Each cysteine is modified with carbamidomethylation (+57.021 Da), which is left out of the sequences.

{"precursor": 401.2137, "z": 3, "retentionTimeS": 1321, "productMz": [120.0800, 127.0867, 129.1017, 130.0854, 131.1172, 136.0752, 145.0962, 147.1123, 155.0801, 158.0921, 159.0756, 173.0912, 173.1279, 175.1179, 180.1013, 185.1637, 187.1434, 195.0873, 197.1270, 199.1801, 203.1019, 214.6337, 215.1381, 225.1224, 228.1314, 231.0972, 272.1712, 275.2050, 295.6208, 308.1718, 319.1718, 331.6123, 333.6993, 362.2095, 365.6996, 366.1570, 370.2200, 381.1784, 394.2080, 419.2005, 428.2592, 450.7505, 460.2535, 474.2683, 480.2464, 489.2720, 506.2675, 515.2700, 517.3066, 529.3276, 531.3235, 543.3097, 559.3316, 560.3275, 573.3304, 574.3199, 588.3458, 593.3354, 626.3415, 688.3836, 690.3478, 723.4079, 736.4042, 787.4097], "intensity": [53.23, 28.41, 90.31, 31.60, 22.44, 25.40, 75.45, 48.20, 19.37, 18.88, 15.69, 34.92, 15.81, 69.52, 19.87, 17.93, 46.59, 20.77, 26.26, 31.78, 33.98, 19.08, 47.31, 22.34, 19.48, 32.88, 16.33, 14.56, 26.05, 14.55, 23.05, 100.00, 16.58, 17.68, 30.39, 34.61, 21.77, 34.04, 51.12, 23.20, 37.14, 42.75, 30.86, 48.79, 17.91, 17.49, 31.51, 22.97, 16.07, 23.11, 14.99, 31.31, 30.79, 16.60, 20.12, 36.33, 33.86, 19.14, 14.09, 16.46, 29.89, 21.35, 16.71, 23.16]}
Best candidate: ATEIGHLVSM[Oxidation]K
Chance of being right: 99%
Elemental formula: C51H88N14O17S
Calculated mass: 1200.6173 Da
Error: +1.7 ppm
Explained intensity: 33%
Cleavages seen: 8 of 10
Protein's organism: Caenorhabditis elegans
Neutral mass: 1200.619 Da
Residues whose order the peaks leave open: A1-T2, S9-M10
Annotated peaks:
129.1017: y1-H2O+
130.0854: y1-NH3+
145.0962: a2+
147.1123: y1+
155.0801: b2-H2O+
173.0912: b2+
308.1718: int. IGH
333.6993: y6-CH4SO++
362.2095: y7-CH4SO++
365.6996: y6++
381.1784: y3+
394.2080: y7++
450.7505: y8++
480.2464: y4+
506.2675: y9-H2O++
515.2700: y9++
593.3354: y5+
723.4079: y7-CH4SO+
787.4097: y7+

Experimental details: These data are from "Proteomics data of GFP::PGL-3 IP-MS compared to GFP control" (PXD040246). The biological source of the sample is Caenorhabditis elegans. Sample conditions: material: embryos; treatment: heat stress (26 °C); extract: GFP-Trap immunoprecipitation. Protease used: trypsin. Instrument: Orbitrap Exploris 480 (fragmentation by HCD).